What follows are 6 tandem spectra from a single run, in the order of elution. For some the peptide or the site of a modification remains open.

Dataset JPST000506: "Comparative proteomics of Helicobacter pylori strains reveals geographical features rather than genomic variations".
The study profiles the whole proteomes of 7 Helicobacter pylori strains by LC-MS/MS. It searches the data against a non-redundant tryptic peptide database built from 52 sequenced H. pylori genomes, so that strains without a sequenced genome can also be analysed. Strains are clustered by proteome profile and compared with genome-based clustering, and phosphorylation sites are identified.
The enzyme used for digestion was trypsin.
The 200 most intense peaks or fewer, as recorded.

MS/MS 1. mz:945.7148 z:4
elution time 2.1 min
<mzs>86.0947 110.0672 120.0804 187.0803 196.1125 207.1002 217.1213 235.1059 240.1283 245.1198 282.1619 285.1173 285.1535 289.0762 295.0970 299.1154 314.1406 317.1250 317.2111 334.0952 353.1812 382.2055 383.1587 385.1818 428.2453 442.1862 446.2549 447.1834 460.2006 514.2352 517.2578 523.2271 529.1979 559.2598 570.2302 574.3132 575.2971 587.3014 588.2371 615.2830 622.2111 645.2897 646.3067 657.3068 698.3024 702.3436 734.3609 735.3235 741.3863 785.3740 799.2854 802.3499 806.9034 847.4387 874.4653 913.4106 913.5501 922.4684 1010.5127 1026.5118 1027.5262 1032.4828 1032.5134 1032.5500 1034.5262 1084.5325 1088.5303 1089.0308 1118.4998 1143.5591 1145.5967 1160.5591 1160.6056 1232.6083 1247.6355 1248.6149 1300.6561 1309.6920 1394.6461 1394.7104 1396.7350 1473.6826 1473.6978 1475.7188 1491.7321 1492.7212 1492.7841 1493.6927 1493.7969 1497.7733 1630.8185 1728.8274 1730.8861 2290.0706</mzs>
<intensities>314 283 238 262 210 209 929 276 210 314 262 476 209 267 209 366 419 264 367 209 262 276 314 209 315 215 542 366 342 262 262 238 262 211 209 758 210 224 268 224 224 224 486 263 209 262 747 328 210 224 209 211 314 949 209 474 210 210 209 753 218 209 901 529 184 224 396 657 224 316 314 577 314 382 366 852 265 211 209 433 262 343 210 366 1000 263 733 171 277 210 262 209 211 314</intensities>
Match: HFN[+0.9840]EQAGKLPSVSFSVISMDLPFSQGQIC[+57.0215]GAEGIK (prob. 75%)
Measured neutral mass: 3778.830 Da
Fragment annotation: 317.2111: y3, 446.2549: y4, 574.3132: y6, 734.3609: y7, 847.4387: y8, 1032.5134: y10, 1160.5591: y11, 1394.6461: y13, 1491.7321: y14, 1084.5325: y31+++, 529.1979: b4, 913.4106: b8, 1026.5118: b9, 1630.8185: b15, 1088.5303: b20++, 428.2453: y4-H2O, 1143.5591: y11-NH3, 1473.6978: y14-H2O, 806.9034: b15-H2O++, 86.0947: immonium L/I, 120.0804: immonium F, 1089.0308: b20++ 13C

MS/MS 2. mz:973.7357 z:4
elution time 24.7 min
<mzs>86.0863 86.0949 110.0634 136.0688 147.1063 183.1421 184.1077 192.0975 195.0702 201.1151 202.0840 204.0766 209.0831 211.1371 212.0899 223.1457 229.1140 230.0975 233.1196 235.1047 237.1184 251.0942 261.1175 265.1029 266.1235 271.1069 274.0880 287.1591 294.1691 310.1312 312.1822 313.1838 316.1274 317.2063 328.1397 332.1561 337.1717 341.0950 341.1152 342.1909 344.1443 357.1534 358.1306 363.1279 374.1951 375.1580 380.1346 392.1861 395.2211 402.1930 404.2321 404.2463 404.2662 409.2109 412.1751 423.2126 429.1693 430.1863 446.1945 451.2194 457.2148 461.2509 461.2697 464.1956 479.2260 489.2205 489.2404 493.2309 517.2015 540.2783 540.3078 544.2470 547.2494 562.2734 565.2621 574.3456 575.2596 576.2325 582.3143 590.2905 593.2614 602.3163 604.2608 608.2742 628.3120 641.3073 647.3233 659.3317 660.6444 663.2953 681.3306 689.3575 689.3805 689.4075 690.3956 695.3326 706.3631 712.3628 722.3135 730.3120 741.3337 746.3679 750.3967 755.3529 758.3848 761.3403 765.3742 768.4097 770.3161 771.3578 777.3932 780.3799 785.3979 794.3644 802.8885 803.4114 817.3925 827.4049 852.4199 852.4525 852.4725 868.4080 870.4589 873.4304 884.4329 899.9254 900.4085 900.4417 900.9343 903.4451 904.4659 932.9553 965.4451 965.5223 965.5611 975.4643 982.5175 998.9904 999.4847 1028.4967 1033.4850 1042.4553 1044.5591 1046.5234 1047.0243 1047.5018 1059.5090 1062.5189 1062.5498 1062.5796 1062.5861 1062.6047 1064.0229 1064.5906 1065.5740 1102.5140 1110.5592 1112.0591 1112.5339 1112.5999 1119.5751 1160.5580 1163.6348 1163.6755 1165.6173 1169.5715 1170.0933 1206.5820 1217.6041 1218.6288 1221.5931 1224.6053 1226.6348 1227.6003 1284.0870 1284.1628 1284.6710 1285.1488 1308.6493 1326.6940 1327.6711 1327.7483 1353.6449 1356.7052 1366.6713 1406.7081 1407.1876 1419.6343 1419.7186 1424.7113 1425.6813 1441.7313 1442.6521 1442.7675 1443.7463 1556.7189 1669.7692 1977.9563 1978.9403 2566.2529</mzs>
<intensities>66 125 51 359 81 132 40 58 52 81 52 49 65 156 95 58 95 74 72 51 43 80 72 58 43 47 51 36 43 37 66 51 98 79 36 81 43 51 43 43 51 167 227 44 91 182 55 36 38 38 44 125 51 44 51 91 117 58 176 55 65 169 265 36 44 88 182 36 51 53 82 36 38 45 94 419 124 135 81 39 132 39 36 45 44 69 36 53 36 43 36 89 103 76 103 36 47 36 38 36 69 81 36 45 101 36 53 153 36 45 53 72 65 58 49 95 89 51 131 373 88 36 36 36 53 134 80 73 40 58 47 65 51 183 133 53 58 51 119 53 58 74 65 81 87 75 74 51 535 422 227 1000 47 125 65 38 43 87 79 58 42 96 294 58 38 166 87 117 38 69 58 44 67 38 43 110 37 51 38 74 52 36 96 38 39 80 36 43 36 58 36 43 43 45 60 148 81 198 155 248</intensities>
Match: NPYAFFQNHTQAHIEPTILDLDYTPLYDLGSGIK (prob. 40%)
Measured neutral mass: 3890.914 Da
Fragment annotation: 404.2463: y4, 461.2697: y5, 574.3456: y6, 689.3805: y7, 852.4525: y8, 965.5223: y9, 1062.5861: y10, 1163.6348: y11, 582.3143: y11++, 1326.6940: y12, 1441.7313: y13, 1227.6003: y32+++, 446.1945: b4, 593.2614: b5, 868.4080: b7, 1419.6343: b12, 1556.7189: b13, 1669.7692: b14, 899.9254: b15++, 1112.0591: b19++, 1169.5715: b20++, 2566.2529: b22, 1044.5591: y10-H2O, 1424.7113: y13-NH3, 712.3628: y13-H2O++, 1327.6711: y24-H2O++, 357.1534: b3-H2O, 429.1693: b4-NH3, 575.2596: b5-H2O, 1046.5234: b18-H2O++, 1160.5580: b20-H2O++, 1217.6041: b21-NH3++, 1407.1876: b24-NH3++, 184.1077: a2, 202.0840: internal-GSG, 344.1443: internal-DLD, 479.2260: internal-PYAF, 493.2309: internal-LDYT, 602.3163: internal-PLYDL, 86.0949: immonium L/I, 1047.0243: b18-H2O++ 13C

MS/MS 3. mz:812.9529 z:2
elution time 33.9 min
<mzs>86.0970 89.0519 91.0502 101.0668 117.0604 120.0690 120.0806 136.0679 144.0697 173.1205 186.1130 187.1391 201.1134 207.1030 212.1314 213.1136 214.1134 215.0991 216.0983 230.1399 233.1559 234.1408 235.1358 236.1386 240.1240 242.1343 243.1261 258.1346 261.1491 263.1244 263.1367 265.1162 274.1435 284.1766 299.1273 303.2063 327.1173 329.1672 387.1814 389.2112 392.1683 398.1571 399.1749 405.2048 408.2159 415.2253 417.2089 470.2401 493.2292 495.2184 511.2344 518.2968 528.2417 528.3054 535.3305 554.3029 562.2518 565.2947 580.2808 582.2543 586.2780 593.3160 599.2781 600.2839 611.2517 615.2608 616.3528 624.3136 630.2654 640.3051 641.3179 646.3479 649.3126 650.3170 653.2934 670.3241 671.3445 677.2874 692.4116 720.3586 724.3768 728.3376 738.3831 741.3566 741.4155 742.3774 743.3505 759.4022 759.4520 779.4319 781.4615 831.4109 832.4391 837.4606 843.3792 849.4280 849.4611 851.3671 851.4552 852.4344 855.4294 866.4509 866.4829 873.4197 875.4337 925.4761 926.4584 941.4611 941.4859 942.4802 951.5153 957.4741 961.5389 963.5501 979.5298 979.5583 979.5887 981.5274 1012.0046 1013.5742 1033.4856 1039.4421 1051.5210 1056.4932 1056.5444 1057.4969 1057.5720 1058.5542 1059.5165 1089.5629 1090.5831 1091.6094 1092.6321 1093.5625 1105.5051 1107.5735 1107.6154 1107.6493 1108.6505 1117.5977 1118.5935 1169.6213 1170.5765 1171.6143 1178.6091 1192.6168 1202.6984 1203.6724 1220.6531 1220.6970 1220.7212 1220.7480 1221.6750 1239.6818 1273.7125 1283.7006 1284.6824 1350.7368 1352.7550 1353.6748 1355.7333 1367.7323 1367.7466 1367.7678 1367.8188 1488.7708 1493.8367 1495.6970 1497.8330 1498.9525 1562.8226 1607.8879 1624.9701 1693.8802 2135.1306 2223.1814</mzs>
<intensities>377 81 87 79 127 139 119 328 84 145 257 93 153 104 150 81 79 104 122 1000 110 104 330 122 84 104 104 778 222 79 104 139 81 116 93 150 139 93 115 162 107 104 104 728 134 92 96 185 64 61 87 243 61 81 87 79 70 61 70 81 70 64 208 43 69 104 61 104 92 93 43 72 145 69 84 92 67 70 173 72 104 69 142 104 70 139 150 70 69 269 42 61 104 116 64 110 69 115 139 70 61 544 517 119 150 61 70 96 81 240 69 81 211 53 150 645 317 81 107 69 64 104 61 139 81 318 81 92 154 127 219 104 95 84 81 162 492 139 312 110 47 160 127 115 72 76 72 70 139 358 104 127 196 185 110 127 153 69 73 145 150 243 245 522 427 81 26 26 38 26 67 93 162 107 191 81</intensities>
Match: [+57.0215]-SLFLQLSSFLERK (prob. 75%)
Measured neutral mass: 1623.891 Da
Fragment annotation: 692.4116: y5, 779.4319: y6, 866.4829: y7, 979.5583: y8, 1107.6154: y9, 1220.6970: y10, 1367.7678: y11, 518.2968: b4, 646.3479: b5, 415.2253: y3-NH3, 961.5389: y8-H2O, 1090.5831: y9-NH3, 1202.6984: y10-H2O, 1203.6724: y10-NH3, 1350.7368: y11-NH3, 86.0970: immonium L/I, 120.0806: immonium F

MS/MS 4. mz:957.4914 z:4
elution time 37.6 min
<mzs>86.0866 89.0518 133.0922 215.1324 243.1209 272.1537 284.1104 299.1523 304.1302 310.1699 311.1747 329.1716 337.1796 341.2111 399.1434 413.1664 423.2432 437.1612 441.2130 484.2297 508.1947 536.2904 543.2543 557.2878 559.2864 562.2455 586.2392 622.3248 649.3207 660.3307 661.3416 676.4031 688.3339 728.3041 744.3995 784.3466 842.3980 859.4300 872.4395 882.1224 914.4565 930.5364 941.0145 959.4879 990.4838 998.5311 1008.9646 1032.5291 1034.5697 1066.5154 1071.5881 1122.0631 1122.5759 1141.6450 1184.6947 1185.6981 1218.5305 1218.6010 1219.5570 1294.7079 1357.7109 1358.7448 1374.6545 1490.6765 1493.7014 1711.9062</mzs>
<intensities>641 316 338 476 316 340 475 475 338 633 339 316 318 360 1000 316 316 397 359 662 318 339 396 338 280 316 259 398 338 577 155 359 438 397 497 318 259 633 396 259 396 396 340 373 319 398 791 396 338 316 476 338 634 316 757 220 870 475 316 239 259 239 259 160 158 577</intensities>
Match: TLREGMSQSNNPSKEELDLIITNALIVDYTGIYK isolated at M+1 (prob. 50%); TLREGMSQSNNPSKEELDLIITN[+0.9840]ALIVDYTGIYK (prob. 5%)
Deamidation and a 13C precursor both add about 1 Da.
Measured neutral mass: 3825.936 Da (M+1 peak)
Fragment annotation for the first candidate: 744.3995: y6, 859.4300: y7, 1071.5881: y9, 536.2904: y9++, 688.3339: b6, 990.4838: b9, 1218.5305: b11, 1008.9646: b18++, 1122.0631: b20++, 842.3980: y7-NH3

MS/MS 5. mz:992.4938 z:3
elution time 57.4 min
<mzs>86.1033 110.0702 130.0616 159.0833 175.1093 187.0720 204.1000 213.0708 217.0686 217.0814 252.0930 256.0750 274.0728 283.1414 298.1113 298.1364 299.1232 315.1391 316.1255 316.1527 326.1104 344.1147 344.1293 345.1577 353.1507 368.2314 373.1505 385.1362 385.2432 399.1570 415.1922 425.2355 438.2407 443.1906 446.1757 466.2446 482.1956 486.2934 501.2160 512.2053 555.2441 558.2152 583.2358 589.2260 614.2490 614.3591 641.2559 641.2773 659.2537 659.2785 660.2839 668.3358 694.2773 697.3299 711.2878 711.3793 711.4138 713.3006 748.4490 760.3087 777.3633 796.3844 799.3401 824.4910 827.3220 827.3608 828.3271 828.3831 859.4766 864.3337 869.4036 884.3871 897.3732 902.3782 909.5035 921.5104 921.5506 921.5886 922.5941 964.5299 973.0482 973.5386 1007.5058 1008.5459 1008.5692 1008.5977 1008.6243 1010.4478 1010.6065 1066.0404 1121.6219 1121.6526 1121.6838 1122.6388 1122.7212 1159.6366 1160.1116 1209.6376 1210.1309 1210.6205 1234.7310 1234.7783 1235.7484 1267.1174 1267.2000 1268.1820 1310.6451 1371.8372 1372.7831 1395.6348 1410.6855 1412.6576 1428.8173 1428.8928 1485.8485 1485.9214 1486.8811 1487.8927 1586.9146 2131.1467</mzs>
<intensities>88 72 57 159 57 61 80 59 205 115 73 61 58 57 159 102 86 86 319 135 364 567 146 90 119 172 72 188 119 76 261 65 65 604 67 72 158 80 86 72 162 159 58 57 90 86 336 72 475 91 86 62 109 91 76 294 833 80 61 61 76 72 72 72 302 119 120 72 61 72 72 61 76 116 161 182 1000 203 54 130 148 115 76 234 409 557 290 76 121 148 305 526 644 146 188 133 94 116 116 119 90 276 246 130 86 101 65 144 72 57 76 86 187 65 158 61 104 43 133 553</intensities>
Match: C[+39.9949]SIVDTWWQTETGGHIISPLPGATPIR (prob. 70%)
Measured neutral mass: 2974.460 Da
Fragment annotation: 486.2934: y4, 614.3591: y6, 711.4138: y7, 824.4910: y8, 921.5506: y9, 1008.5977: y10, 1121.6526: y11, 1234.7310: y12, 1371.8372: y13, 1428.8173: y14, 1485.8485: y15, 1586.9146: y16, 2131.1467: y20, 1209.6376: y22++, 344.1293: b3, 443.1906: b4, 558.2152: b5, 659.2785: b6, 368.2314: y3-NH3, 964.5299: y19-NH3++, 326.1104: b3-H2O, 641.2559: b6-H2O, 827.3220: b7-H2O, 316.1527: internal-VDT, 110.0702: immonium H, 828.3271: b7-H2O 13C, 1210.1309: y22++ 13C

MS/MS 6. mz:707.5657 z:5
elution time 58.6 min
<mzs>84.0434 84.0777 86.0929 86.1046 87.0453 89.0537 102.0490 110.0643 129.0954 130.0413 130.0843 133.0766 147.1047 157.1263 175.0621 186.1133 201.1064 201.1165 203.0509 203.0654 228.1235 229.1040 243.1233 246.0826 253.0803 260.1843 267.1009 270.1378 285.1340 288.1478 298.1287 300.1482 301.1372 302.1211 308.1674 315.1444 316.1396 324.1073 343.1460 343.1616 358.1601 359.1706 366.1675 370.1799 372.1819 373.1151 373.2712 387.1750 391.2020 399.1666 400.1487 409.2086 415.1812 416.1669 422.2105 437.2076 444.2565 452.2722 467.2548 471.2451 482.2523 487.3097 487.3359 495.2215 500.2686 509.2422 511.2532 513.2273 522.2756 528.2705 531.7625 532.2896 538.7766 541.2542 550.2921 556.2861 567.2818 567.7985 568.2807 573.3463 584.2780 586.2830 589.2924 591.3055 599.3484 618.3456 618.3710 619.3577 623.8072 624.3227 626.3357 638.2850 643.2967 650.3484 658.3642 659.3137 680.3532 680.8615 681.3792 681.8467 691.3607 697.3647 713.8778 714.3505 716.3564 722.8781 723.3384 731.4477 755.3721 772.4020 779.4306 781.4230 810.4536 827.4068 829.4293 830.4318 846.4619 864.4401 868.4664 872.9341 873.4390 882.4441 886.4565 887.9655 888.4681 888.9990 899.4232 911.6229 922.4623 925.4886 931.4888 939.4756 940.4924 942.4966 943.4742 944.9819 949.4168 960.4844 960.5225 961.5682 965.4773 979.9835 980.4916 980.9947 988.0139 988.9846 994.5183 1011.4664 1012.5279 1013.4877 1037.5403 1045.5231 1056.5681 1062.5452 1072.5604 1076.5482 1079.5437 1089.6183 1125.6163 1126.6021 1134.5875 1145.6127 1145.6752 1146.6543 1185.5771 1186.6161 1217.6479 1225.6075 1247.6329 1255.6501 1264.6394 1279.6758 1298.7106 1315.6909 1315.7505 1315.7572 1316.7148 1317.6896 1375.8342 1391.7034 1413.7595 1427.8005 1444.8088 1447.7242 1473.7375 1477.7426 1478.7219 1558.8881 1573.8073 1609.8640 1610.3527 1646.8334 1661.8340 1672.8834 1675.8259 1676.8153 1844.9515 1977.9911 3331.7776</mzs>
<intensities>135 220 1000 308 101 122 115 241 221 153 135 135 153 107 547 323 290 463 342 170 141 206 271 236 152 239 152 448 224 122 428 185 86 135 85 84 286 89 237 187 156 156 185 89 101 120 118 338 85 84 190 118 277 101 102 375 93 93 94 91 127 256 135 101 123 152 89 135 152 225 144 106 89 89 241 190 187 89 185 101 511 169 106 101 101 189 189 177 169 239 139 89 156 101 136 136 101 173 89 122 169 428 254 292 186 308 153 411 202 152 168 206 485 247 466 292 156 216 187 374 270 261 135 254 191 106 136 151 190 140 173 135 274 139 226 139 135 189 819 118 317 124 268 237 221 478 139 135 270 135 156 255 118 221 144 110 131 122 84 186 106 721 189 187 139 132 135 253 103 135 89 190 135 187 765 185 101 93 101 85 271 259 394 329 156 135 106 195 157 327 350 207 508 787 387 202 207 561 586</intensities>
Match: no confident match
Measured neutral mass: 3532.792 Da